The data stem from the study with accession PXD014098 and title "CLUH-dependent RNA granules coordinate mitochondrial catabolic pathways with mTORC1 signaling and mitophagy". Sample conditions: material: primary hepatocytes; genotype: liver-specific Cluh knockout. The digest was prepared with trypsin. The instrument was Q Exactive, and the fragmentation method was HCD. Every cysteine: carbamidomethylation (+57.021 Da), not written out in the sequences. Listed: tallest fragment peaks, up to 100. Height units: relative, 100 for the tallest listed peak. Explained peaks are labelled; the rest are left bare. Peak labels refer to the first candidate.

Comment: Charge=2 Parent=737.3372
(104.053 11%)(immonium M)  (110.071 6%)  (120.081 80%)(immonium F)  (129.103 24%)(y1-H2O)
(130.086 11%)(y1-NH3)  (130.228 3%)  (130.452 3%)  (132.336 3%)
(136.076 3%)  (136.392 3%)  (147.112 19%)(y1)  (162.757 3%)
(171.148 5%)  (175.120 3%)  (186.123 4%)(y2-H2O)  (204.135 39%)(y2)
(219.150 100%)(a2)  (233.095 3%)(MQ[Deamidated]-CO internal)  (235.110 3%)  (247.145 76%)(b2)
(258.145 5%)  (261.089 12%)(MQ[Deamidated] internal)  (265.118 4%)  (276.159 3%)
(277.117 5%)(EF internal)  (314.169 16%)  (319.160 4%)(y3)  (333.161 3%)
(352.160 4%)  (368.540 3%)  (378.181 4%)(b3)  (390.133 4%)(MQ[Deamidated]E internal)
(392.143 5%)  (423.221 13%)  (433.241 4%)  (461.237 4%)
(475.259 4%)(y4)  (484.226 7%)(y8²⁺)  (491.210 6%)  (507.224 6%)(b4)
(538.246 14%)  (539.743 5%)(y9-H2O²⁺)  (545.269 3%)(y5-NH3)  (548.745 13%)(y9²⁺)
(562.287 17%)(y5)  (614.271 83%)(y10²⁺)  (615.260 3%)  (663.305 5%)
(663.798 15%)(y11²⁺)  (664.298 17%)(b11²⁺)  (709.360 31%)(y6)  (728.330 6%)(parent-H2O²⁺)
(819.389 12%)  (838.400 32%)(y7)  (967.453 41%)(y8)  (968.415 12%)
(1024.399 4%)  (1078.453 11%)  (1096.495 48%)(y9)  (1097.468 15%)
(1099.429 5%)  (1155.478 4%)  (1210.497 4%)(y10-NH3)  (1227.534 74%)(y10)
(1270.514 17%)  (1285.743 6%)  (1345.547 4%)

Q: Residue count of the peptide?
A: It has 12 residues.

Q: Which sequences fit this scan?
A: FVMQ[Deamidated]EEFSRDGK
Confidence: confident
Other candidates: none

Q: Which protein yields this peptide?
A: Protein disulfide-isomerase A3 (Pdia3, P27773), residues 336 to 347.